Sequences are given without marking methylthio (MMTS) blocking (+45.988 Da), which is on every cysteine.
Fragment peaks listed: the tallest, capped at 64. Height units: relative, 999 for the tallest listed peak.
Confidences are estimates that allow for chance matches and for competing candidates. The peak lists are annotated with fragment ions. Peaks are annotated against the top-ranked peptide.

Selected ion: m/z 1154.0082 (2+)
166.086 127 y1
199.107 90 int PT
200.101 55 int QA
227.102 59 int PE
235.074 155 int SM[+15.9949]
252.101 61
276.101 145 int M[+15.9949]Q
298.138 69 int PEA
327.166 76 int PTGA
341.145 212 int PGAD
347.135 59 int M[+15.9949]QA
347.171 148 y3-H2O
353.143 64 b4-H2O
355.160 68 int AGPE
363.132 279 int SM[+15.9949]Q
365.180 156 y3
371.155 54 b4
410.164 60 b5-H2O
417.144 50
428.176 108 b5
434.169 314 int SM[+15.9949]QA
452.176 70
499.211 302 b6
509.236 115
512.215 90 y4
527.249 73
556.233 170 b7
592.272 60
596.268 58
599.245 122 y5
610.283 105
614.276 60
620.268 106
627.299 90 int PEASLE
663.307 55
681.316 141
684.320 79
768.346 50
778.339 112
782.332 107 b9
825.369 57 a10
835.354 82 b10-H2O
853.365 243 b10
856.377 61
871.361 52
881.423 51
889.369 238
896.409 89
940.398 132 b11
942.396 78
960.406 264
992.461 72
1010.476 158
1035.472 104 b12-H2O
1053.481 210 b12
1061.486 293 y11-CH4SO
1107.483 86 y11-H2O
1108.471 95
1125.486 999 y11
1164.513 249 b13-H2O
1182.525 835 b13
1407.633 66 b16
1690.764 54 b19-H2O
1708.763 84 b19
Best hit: GDPTGAGPEASLEPGADSVSM[+15.9949]QAF
Estimated confidence: 99%
PTMs: oxidation on M21
Calculated monoisotopic mass: 2306.0009 Da
Intensity explained: 74%
Bond coverage: 14 of 23
Specificity: one end was not made by the enzyme
Residues the ladder does not order: G1-T4, P8-E9, P14-A16, D17-V19, Q22-A23

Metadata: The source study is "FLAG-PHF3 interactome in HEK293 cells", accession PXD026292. Biological source: Homo sapiens. Proteolytic enzyme: trypsin. Instrument: Q Exactive; fragmentation: HCD.